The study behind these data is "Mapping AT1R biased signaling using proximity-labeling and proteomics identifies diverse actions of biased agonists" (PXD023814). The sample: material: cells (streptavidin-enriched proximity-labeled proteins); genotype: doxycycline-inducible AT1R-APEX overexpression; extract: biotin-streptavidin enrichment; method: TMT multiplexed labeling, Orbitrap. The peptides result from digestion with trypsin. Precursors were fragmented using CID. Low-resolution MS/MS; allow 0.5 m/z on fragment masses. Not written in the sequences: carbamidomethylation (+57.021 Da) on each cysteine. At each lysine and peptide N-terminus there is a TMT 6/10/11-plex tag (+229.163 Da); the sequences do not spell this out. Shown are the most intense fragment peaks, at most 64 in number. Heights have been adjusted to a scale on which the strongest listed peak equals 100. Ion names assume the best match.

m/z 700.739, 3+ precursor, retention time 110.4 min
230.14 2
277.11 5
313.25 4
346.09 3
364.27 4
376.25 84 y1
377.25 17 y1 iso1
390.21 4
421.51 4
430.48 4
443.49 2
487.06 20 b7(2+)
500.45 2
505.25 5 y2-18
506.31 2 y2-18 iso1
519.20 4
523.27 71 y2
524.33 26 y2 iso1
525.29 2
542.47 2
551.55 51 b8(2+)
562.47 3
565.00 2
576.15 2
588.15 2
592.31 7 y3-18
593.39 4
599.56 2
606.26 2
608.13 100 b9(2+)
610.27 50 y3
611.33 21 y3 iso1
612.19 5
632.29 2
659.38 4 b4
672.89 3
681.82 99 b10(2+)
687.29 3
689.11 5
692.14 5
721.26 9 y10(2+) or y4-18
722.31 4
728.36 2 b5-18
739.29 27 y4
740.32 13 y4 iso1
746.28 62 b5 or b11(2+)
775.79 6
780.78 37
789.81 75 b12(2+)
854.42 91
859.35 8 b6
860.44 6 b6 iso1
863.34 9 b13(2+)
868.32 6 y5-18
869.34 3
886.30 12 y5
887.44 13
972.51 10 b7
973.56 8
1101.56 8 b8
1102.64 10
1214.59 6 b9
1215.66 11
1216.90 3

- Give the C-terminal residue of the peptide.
  K, that is, lysine.

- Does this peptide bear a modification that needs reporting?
  No modifications to list.

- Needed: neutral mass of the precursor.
  2099.195 Da, obtained as 3 × (m/z − 1.00728).

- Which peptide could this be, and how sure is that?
  LSTQSLIELFESFK
Match confidence: firm, 99%

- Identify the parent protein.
  Clathrin heavy chain 1 (CLTC, Q00610), residues 693 to 706.

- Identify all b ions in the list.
  b4, b6, b7, b8, b9, b10, b12 and b13.

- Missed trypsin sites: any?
  None were missed.